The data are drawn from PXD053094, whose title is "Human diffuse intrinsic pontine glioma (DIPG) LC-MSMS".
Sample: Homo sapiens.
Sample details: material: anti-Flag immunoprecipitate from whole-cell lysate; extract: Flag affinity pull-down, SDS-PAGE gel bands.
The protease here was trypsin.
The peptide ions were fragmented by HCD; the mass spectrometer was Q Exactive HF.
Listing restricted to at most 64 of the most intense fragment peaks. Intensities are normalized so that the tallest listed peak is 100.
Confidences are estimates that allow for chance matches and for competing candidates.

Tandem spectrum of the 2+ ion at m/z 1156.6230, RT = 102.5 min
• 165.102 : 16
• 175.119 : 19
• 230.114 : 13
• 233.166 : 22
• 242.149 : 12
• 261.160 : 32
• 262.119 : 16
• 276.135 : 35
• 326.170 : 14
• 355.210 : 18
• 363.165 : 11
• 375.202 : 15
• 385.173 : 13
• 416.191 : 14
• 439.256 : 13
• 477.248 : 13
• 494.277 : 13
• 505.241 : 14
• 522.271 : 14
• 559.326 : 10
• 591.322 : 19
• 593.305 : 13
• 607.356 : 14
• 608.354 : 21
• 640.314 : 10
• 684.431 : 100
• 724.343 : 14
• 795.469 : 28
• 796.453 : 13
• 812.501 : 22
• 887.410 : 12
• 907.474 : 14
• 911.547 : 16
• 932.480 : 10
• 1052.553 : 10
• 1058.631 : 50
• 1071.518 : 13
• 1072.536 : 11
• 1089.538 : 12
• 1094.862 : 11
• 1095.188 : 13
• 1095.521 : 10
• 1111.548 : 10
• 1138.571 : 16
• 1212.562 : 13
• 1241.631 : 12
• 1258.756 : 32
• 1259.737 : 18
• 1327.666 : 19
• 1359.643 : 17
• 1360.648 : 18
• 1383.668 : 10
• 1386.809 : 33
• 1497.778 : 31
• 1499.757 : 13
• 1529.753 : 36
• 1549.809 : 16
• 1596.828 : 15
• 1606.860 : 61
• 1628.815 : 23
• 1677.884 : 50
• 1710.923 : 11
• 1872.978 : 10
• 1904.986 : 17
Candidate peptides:
1) FLFGGLAGM[Dioxidation]GATVFVQPLDLVK	high
Mods: dioxidation on M9; Formula: C109H170N24O29S; Calculated mass: 2311.2286 Da; Mass error: +1.2 ppm; Intensity explained: 50%; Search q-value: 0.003; Organism: Homo sapiens; Precursor neutral mass: 2311.231 Da; Order not shown by the fragments: F1-L2, G10-A11, T12-V13, P17-K22
Peak identities: 684.431 -> y6, 812.501 -> y7 +Q, 911.547 -> y8 +V, 1058.631 -> y9 +F, 1258.756 -> y11 +TV, 1386.809 -> y13 +GA, 1549.809 -> y14 +M[Dioxidation], 1606.860 -> y15 +G, 1677.884 -> y16 +A, 1904.986 -> y19 +GGL, 261.160 -> b2 +FL, 522.271 -> b5 +FGG, 1628.815 -> b16, 795.469 -> y7-NH3, 1383.668 -> b14-H2O, 233.166 -> a2, 494.277 -> a5, 230.114 -> int(GAT), 242.149 -> int(GLA), 262.119 -> int(FGG), 326.170 -> int(PLD), 375.202 -> int(FVQ), 439.256 -> int(PLDL)